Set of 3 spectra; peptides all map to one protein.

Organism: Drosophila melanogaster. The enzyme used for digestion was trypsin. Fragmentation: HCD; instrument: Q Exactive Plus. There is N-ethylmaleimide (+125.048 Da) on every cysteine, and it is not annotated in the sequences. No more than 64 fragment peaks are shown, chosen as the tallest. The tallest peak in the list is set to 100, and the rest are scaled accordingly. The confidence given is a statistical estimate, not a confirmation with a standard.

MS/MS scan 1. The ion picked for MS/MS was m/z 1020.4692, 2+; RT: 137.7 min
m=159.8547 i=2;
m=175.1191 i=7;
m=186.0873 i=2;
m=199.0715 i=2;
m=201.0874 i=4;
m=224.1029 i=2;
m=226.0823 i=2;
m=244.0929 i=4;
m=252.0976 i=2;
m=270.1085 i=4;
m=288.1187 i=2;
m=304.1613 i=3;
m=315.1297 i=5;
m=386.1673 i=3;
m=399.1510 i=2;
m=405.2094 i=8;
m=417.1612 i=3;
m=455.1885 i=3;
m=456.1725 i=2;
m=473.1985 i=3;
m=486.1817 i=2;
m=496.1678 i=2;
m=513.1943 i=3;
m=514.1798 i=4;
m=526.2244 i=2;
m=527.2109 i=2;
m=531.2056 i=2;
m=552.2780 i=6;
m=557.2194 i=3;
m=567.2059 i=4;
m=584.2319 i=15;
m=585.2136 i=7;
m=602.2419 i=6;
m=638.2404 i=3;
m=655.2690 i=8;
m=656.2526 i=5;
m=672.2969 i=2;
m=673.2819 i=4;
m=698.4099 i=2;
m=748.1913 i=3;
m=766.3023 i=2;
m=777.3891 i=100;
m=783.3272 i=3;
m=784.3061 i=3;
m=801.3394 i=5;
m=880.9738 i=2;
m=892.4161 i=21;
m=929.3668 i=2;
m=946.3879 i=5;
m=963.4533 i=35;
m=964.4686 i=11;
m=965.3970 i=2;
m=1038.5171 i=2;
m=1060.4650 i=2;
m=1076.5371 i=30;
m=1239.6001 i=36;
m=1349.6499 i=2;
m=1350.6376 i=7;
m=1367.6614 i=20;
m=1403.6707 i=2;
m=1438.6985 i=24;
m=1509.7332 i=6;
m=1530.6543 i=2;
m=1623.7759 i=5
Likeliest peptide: Q(deam)SAENAAQYIADPQFTER - 85%
Peak assignments:
| m/z | ion |
|---|---|
| 175.1191 | y1 |
| 186.0873 | NA internal |
| 199.0715 | b2-H2O |
| 201.0874 | AE internal |
| 226.0823 | EN-H2O internal |
| 244.0929 | EN internal |
| 270.1085 | b3-H2O |
| 288.1187 | b3 |
| 304.1613 | y2 |
| 315.1297 | AEN internal |
| 386.1673 | AENA internal |
| 399.1510 | b4-H2O |
| 405.2094 | y3 |
| 417.1612 | b4 |
| 513.1943 | b5-H2O |
| 514.1798 | b5-NH3 |
| 531.2056 | b5 |
| 552.2780 | y4 |
| 584.2319 | b6-H2O |
| 585.2136 | b6-NH3 |
| 602.2419 | b6 |
| 655.2690 | b7-H2O |
| 656.2526 | b7-NH3 |
| 673.2819 | b7 |
| 777.3891 | y6 |
| 783.3272 | b8-H2O |
| 784.3061 | b8-NH3 |
| 801.3394 | b8 |
| 892.4161 | y7 |
| 946.3879 | b9-H2O |
| 963.4533 | y8 |
| 1060.4650 | b10-NH3 |
| 1076.5371 | y9 |
| 1239.6001 | y10 |
| 1349.6499 | y11-H2O |
| 1350.6376 | y11-NH3 |
| 1367.6614 | y11 |
| 1438.6985 | y12 |
| 1509.7332 | y13 |
| 1623.7759 | y14 |

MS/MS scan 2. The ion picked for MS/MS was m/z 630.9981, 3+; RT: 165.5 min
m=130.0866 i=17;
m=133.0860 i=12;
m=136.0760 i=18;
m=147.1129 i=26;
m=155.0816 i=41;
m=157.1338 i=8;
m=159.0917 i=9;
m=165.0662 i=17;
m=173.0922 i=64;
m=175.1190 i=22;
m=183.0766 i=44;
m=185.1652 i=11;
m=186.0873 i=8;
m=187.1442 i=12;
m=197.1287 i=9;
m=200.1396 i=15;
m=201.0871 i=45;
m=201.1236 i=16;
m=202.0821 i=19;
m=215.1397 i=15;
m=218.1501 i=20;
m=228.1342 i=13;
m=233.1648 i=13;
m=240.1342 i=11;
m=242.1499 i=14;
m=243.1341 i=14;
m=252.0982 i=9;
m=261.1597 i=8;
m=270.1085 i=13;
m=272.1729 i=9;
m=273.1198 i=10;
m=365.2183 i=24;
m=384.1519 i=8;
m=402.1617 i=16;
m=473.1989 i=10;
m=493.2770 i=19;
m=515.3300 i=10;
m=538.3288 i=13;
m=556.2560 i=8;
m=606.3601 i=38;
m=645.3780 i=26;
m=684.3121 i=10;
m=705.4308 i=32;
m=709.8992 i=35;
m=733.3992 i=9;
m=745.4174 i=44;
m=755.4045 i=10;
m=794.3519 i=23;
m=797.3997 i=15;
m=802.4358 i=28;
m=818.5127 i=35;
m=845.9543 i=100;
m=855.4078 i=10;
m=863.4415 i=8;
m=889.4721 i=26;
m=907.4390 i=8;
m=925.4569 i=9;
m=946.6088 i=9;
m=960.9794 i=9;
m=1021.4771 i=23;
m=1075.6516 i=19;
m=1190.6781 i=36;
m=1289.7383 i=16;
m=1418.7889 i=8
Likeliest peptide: (ac)-ASSNAEVDEKLVLQFAK - 85%
Peak assignments:
| m/z | ion |
|---|---|
| 130.0866 | y1-NH3 |
| 147.1129 | y1 |
| 173.0922 | a2 |
| 183.0766 | b2-H2O |
| 186.0873 | NA internal |
| 200.1396 | y2-H2O |
| 201.0871 | b2 |
| 201.1236 | y2-NH3 |
| 202.0821 | SN internal |
| 218.1501 | y2 |
| 242.1499 | LQ internal |
| 270.1085 | b3-H2O |
| 273.1198 | SNA internal |
| 365.2183 | y3 |
| 384.1519 | b4-H2O |
| 402.1617 | b4 |
| 473.1989 | b5 |
| 493.2770 | y4 |
| 538.3288 | y9++ |
| 606.3601 | y5 |
| 645.3780 | y11++ |
| 705.4308 | y6 |
| 709.8992 | y12++ |
| 745.4174 | y13++ |
| 802.4358 | y14++ |
| 818.5127 | y7 |
| 845.9543 | y15++ |
| 889.4721 | y16++ |
| 946.6088 | y8 |
| 1075.6516 | y9 |
| 1190.6781 | y10 |
| 1289.7383 | y11 |
| 1418.7889 | y12 |

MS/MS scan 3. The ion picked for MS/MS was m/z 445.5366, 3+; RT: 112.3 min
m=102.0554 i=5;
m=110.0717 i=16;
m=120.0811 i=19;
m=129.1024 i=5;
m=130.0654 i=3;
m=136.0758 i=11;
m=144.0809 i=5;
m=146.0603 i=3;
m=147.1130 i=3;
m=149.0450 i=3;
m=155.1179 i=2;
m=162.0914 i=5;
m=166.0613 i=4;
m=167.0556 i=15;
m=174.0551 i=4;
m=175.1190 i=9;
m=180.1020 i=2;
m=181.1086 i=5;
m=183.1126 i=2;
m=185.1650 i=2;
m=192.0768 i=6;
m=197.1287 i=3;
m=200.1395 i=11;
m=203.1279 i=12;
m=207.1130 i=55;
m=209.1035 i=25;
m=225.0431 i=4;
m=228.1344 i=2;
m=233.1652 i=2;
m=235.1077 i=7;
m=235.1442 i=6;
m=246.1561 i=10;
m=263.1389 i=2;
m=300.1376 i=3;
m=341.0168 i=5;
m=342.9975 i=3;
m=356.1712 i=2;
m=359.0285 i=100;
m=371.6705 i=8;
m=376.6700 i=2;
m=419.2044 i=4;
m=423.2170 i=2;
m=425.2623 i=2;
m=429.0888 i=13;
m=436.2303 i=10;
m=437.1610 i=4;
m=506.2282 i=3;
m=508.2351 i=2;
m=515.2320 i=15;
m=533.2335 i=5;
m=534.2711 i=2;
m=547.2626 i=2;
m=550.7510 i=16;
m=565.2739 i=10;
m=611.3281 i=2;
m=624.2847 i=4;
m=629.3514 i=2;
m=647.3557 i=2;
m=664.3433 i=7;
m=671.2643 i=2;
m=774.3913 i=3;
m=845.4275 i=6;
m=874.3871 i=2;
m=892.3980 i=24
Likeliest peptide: SFAHCVEW(kyn)AR - 90%
Peak assignments:
| m/z | ion |
|---|---|
| 102.0554 | immonium E |
| 110.0717 | immonium H |
| 120.0811 | immonium F |
| 175.1190 | y1 |
| 181.1086 | AH-CO internal |
| 207.1130 | a2 |
| 209.1035 | AH internal |
| 235.1077 | b2 |
| 246.1561 | y2 |
| 356.1712 | FAH internal |
| 419.2044 | y3-NH3 |
| 436.2303 | y3 |
| 437.1610 | AHC internal |
| 506.2282 | y7-H2O++ |
| 515.2320 | y7++ |
| 547.2626 | y4-H2O |
| 550.7510 | y8++ |
| 565.2739 | y4 |
| 624.2847 | y9++ |
| 664.3433 | y5 |
| 671.2643 | b5 |
| 874.3871 | y6-H2O |
| 892.3980 | y6 |

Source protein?
E1 ubiquitin-activating enzyme (Uba1, Q8T0L3).

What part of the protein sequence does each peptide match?
ASSNAEVDEKLVLQFAK (510-526), QSAENAAQYIADPQFTER (793-810), SFAHCVEWAR (837-846).

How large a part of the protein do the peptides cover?
In residues: 45 of 1191, or 4%.